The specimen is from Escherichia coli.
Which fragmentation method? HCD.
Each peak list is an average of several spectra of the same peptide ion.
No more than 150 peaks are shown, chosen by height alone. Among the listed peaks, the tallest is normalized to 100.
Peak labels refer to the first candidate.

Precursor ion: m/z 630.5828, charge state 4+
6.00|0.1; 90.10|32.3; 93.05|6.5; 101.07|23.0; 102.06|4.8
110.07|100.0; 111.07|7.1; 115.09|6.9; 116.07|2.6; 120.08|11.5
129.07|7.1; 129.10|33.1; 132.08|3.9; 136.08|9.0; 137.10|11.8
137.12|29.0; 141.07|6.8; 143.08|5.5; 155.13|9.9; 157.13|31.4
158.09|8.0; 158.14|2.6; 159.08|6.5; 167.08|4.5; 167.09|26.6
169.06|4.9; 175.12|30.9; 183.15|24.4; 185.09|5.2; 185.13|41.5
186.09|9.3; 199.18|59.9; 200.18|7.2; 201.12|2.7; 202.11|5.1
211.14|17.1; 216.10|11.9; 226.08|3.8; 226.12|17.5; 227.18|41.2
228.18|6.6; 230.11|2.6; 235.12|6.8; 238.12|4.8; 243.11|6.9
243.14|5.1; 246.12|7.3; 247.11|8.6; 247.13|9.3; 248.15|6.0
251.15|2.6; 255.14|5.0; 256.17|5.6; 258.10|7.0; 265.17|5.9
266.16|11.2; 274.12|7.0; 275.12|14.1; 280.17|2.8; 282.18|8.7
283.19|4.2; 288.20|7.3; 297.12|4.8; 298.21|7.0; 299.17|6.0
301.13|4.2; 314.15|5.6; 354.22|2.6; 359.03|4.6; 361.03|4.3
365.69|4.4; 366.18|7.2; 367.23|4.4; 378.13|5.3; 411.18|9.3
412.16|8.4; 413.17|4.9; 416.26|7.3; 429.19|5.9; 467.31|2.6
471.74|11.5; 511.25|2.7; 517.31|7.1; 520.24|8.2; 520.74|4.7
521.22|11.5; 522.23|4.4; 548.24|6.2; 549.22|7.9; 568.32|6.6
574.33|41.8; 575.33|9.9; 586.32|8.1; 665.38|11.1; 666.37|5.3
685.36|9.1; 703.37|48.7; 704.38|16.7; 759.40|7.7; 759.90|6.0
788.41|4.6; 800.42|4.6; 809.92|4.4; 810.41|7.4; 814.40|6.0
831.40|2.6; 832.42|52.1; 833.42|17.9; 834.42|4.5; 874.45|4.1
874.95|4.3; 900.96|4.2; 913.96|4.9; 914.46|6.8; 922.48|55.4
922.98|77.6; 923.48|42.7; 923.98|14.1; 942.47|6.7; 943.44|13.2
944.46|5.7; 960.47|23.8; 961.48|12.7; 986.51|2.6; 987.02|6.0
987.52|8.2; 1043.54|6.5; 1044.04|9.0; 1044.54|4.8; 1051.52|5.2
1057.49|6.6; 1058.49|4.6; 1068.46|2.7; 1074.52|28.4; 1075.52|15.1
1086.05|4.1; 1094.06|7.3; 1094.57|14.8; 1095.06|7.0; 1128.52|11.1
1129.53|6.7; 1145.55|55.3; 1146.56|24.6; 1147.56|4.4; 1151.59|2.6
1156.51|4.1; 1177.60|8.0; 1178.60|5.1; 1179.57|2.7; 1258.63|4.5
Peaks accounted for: [(101.07, "imm Q"), (102.06, "imm E"), (110.07, "imm H"), (111.07, "imm H isotope"), (115.09, "AA-CO internal"), (120.08, "imm F"), (141.07, "GT-H2O internal"), (143.08, "AA internal"), (157.13, "LA-CO internal"), (158.09, "y1-NH3"), (158.14, "LA-CO internal isotope"), (159.08, "GT internal"), (175.12, "y1"), (185.13, "LA internal"), (186.09, "AN internal"), (199.18, "LL-CO internal"), (200.18, "LL-CO internal isotope"), (201.12, "b2"), (227.18, "LL internal"), (228.18, "LL internal isotope"), (230.11, "TQ internal"), (243.11, "NQ internal"), (288.20, "y2"), (298.21, "LLA internal"), (299.17, "LAN internal"), (314.15, "ANQ internal"), (416.26, "y3"), (471.74, "y8-H2O++"), (517.31, "y4"), (574.33, "y5"), (575.33, "y5 isotope"), (685.36, "y6-H2O"), (703.37, "y6"), (704.38, "y6 isotope"), (814.40, "y7-H2O"), (832.42, "y7"), (833.42, "y7 isotope"), (834.42, "y7 2nd isotope"), (942.47, "y8-H2O"), (943.44, "y8-NH3"), (960.47, "y8"), (961.48, "y8 isotope"), (1057.49, "y9-NH3"), (1058.49, "y9-NH3 isotope"), (1074.52, "y9"), (1075.52, "y9 isotope"), (1128.52, "y10-NH3"), (1129.53, "y10-NH3 isotope"), (1145.55, "y10"), (1146.56, "y10 isotope"), (1147.56, "y10 2nd isotope"), (1151.59, "y21-NH3++"), (1258.63, "y11")]
Assignment: ISDAAQAHFAK[Label:13C(6)15N(2)]LLANQEEGTQIR
Confidence in the match: firm, 99%
Modified residues: a heavy SILAC label on K11 | Calculated monoisotopic mass: 2518.3019 Da | Bond coverage: 12 of 22 | Source protein: Fe/S biogenesis protein NfuA (nfuA, P63020) | Residues whose order the peaks leave open: I1-S2, D3-L12